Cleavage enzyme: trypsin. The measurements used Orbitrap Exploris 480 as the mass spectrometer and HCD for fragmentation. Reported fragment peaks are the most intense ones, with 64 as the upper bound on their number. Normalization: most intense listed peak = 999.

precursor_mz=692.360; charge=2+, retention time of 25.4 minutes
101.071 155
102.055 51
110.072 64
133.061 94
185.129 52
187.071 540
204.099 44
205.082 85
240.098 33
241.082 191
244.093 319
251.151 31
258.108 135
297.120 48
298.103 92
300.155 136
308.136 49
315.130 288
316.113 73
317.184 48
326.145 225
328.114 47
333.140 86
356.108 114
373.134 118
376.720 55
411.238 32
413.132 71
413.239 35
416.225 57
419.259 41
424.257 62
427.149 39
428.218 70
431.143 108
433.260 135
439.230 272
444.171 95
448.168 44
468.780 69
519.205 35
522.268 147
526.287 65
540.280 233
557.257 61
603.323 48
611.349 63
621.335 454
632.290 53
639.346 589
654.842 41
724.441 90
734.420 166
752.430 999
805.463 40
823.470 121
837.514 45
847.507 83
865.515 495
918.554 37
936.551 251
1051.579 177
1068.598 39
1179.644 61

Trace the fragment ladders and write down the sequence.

Charge 2+ and m/z 692.360 put the neutral mass of the precursor at 1382.705 Da.

In the y series, reading runs from the C-terminus and begins at water plus a proton (19.018):
y ion 205.082: +186.064 = a gap consistent with W, or A + D, or E + G
y ion 333.140: +128.058 = Q
y ion 448.168: +115.028 = D
y ion 519.205: +71.037 = A
y ion 632.290: +113.085 = L/I
Taking the last y ion from MH+ leaves 751.42 = unidentified residues

Here is the b series, read from the N-terminus and starting from a proton (1.007):
b ion 326.145: +325.138 = unidentified residues
b ion 439.230: +113.085 = L/I
b ion 540.280: +101.050 = T
b ion 639.346: +99.066 = V
b ion 752.430: +113.084 = L/I
b ion 865.515: +113.085 = L/I
b ion 936.551: +71.036 = A
b ion 1051.579: +115.028 = D
b ion 1179.644: +128.065 = Q
Gap between the last b ion and the whole peptide (MH+, less water): 186.06 = a gap consistent with A + D, or E + G

Reading, N- to C-terminus: [gap 325.138]LTVLLADQ[gap 186.064] (unresolved stretches are given as masses). Read L as L or I.

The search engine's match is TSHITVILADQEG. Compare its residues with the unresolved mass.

325.138: TSH, 325.139 by calculation
186.064: EG, 186.064 by calculation
Whole peptide: calculated 1382.704 Da, measured 1382.705.

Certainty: 0.99
Assignments: 101.071 [Q immonium]; 102.055 [E immonium]; 110.072 [H immonium]; 185.129 [int LA]; 187.071 [y2-H2O+]; 205.082 [y2+]; 240.098 [int QE-H2O]; 244.093 [int DQ]; 251.151 [int HI]; 258.108 [int QE]; 300.155 [int LAD]; 308.136 [b3-H2O+]; 315.130 [y3-H2O+]; 316.113 [y3-NH3+]; 326.145 [b3+]; 333.140 [y3+]; 373.134 [int DQE]; 376.720 [b7++]; 411.238 [a4+]; 413.239 [int ILAD]; 424.257 [b8-H2O++]; 431.143 [y4-NH3+]; 433.260 [b8++]; 439.230 [b4+]; 444.171 [int ADQE]; 448.168 [y4+]; 468.780 [b9++]; 519.205 [y5+]; 522.268 [b5-H2O+]; 540.280 [b5+]; 611.349 [a6+]; 621.335 [b6-H2O+]; 632.290 [y6+]; 639.346 [b6+]; 654.842 [b12++]; 734.420 [b7-H2O+]; 752.430 [b7+]; 837.514 [a8+]; 847.507 [b8-H2O+]; 865.515 [b8+]; 936.551 [b9+]; 1051.579 [b10+]; 1179.644 [b11+]